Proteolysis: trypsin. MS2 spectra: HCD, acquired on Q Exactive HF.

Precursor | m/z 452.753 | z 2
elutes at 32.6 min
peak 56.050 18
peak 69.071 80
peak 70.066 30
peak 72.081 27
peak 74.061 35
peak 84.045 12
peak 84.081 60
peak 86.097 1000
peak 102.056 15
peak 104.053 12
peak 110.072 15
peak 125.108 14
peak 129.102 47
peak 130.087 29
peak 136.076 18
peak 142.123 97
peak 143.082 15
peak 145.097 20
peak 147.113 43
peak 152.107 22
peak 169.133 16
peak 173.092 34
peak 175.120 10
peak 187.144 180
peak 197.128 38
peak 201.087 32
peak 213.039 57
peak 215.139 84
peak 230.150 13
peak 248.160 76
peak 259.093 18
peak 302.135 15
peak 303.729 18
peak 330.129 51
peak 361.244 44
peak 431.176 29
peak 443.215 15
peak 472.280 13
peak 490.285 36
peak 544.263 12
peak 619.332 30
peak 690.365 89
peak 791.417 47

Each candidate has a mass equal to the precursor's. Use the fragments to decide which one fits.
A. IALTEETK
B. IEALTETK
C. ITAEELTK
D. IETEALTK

C.

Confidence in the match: high
Assignments: 86.10 = Imm-L/I, 187.14 = a2, 690.37 = y6, 215.14 = b2, 248.16 = y2, 84.08 = Imm-K-NH3, 330.13 = internal AEE, 129.10 = y1-H2O, 791.42 = y7, 361.24 = y3, 147.11 = y1, 197.13 = b2-H2O, 490.29 = y4, 74.06 = Imm-T, 173.09 = internal TA, 201.09 = internal AE, 619.33 = y5, 130.09 = y1-NH3, 431.18 = internal TAEE, 145.10 = internal TA-CO, 259.09 = internal EE, 102.06 = Imm-E, 443.22 = internal AEEL, 302.14 = internal TAE, 230.15 = y2-H2O, 472.28 = y4-H2O, 544.26 = b5, 84.05 = Imm-E-H2O